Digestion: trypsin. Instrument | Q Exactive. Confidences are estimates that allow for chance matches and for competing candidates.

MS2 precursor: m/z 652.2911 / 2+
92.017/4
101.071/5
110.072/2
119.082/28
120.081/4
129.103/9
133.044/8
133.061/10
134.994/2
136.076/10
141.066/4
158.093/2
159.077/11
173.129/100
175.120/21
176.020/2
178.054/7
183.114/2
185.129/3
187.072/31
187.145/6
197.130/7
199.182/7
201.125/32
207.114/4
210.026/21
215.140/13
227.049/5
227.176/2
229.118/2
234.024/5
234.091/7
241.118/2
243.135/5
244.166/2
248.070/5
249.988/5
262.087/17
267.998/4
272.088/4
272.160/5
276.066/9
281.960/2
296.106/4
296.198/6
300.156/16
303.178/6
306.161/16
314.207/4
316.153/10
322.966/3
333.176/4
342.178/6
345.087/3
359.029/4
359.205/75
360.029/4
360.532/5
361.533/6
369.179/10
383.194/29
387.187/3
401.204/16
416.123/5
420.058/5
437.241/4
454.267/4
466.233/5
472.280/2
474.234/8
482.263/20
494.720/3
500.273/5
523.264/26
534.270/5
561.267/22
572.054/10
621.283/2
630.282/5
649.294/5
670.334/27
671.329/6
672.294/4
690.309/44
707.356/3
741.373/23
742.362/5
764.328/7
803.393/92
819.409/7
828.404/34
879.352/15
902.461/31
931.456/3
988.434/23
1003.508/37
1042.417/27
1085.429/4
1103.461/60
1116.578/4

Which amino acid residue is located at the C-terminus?
Residue: arginine (R).

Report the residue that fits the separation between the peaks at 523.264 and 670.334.
The gap equals 147.070 and corresponds to phenylalanine (F), which has a residue mass of 147.068.

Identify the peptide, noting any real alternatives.
SIDC[Carbamidomethyl]SAFGYQR 99%

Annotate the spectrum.
imm Q: 101.071
imm F: 120.081
imm C(cam): 133.044
imm Y: 136.076
y1-NH3: 158.093
a2: 173.129
y1: 175.120
b2-H2O: 183.114
b2: 201.125
y2: 303.178
b3: 316.153
y8^2: 494.720
y4: 523.264
y5: 670.334
y6: 741.373
y7: 828.404
y8: 988.434
y9: 1103.461
Further peaks fit a co-eluting peptide: GEITVLESDPSR, 2+, precursor 651.83. Ions: b2 187.072, b3 300.156, y3 359.205, b4 401.204, y4 474.234, b5 500.273, y5 561.267, y6 690.309, y7 803.393, y8 902.461, y9 1003.508